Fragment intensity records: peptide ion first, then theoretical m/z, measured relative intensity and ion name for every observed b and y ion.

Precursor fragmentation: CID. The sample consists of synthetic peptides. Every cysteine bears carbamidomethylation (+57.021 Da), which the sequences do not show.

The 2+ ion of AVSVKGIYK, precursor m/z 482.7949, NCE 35
[147.113]=3 y1
[171.113]=10 b2
[258.145]=6 b3
[304.692]=2 y5 2+
[310.176]=13 y2
[354.226]=1 y6 2+
[397.742]=100 y7 2+
[423.260]=1 y3
[447.276]=17 y8 2+
[542.330]=1 b6
[608.377]=19 y5
[655.414]=8 b7
[707.445]=11 y6
[794.477]=68 y7
[818.477]=11 b8

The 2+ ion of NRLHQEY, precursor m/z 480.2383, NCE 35
[182.081]=7 y1
[261.151]=2 b4 2+
[271.151]=5 b2
[311.124]=4 y2
[325.180]=22 b5 2+
[384.235]=7 b3
[389.701]=100 b6 2+
[423.217]=3 y6 2+
[439.182]=7 y3
[521.294]=40 b4
[576.241]=5 y4
[649.353]=21 b5
[689.325]=4 y5
[778.395]=2 b6

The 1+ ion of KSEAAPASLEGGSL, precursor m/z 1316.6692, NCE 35
[416.214]=1 b4
[462.219]=4 y5
[487.251]=6 b5
[575.304]=3 y6
[584.304]=4 b6
[655.341]=14 b7
[662.336]=5 y7
[742.373]=9 b8
[830.425]=100 y9
[855.457]=23 b9
[901.463]=16 y10
[972.500]=3 y11
[984.500]=29 b10
[1041.521]=9 b11
[1098.543]=10 b12
[1101.542]=2 y12
[1185.575]=9 b13
[1188.574]=4 y13

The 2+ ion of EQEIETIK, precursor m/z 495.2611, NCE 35
[147.113]=5 y1
[258.108]=5 b2
[260.197]=9 y2
[361.245]=46 y3
[366.711]=1 y6 2+
[430.740]=1 y7 2+
[490.287]=100 y4
[603.371]=41 y5
[732.414]=45 y6

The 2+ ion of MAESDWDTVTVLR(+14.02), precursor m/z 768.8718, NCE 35
[302.219]=23 y2
[332.127]=19 b3
[351.729]=4 y6 2+
[401.287]=18 y3
[409.243]=5 y7 2+
[419.159]=8 b4
[502.335]=87 y4
[534.186]=36 b5
[559.796]=9 y9 2+
[601.403]=40 y5
[603.312]=10 y10 2+
[667.833]=26 y11 2+
[702.451]=67 y6
[703.352]=24 y12 2+
[720.266]=40 b6
[817.478]=100 y7
[835.293]=26 b7
[936.340]=11 b8
[1003.557]=76 y8
[1035.409]=22 b9
[1118.584]=44 y9
[1136.456]=6 b10
[1205.616]=48 y10
[1235.525]=8 b11
[1334.659]=9 y11
[1348.609]=12 b12
[1405.696]=2 y12

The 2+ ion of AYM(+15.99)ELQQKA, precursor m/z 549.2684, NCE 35
[218.150]=33 y2
[235.108]=22 b2
[294.179]=5 y5 2+
[346.208]=33 y3
[382.143]=33 b3
[432.218]=80 y7 2+
[474.267]=62 y4
[504.745]=100 b8 2+
[511.186]=33 b4
[513.750]=18 y8 2+
[587.351]=27 y5
[624.270]=98 b5
[716.394]=73 y6
[752.328]=48 b6
[863.429]=74 y7
[880.387]=86 b7

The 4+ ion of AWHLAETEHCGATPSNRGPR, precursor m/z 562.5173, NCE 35
[258.124]=4 b2
[392.215]=3 y7 2+
[395.183]=17 b3
[405.201]=8 b7 2+
[431.521]=5 b11 3+
[437.211]=21 y12 3+
[442.738]=1 y8 2+
[478.257]=2 y9 2+
[480.225]=3 y13 3+
[488.882]=2 b13 3+
[506.768]=21 y10 2+
[508.267]=12 b4
[513.908]=21 y14 3+
[521.233]=2 b14 3+
[538.251]=13 b9 2+
[579.304]=2 b5
[580.601]=63 y16 3+
[586.783]=21 y11 2+
[618.267]=100 b10 2+
[646.777]=1 b11 2+
[655.313]=12 y12 2+
[659.299]=1 b18 3+
[663.982]=56 y18 3+
[682.296]=6 b12 2+
[686.369]=1 y6
[708.346]=3 b6
[719.834]=3 y13 2+
[726.008]=1 y19 3+
[732.820]=2 b13 2+
[770.358]=8 y14 2+
[809.394]=6 b7
[834.879]=3 y15 2+
[870.398]=15 y16 2+
[926.940]=3 y17 2+
[938.437]=3 b8

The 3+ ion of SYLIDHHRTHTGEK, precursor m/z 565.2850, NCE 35
[251.103]=16 b2
[364.187]=8 b3
[365.182]=1 b6 2+
[434.225]=2 y4
[477.271]=2 b4
[483.249]=9 y8 2+
[511.762]=2 b8 2+
[551.779]=18 y9 2+
[592.298]=3 b5
[609.292]=18 y10 2+
[630.815]=2 b10 2+
[665.834]=44 y11 2+
[672.331]=3 y6
[722.376]=100 y12 2+
[729.357]=2 b6
[774.371]=17 b13 2+
[803.908]=2 y13 2+

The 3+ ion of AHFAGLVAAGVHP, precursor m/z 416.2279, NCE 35
[240.632]=5 y5 2+
[253.130]=4 y2
[276.150]=35 y6 2+
[299.161]=3 b6 2+
[325.685]=15 y7 2+
[348.695]=51 b7 2+
[352.198]=12 y3
[356.172]=3 b3
[384.214]=100 b8 2+
[409.219]=69 y4
[410.737]=14 y9 2+
[448.243]=16 b10 2+
[480.257]=50 y5
[484.230]=1 b5
[497.777]=28 b11 2+
[551.294]=45 y6
[566.307]=38 b12 2+
[597.314]=26 b6
[650.362]=2 y7
[696.383]=28 b7
[767.420]=10 b8

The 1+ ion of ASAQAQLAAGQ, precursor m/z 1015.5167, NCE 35
[429.209]=3 b5
[459.256]=2 y5
[557.268]=6 b6
[587.315]=7 y6
[658.352]=8 y7
[670.352]=33 b7
[741.389]=44 b8
[786.410]=5 y8
[812.426]=100 b9
[857.448]=6 y9
[869.448]=64 b10
[944.480]=2 y10

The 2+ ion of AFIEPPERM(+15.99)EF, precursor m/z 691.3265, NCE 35
[219.113]=7 b2
[332.197]=13 b3
[412.684]=2 y6 2+
[442.164]=1 y3
[461.210]=1 y7 2+
[461.239]=73 b4
[525.732]=8 y8 2+
[558.292]=2 b5
[582.274]=10 y9 2+
[598.265]=3 y4
[608.787]=13 b10 2+
[784.388]=2 b7
[824.361]=5 y6
[921.413]=100 y7
[940.489]=1 b8
[1050.456]=14 y8
[1087.524]=1 b9
[1163.540]=2 y9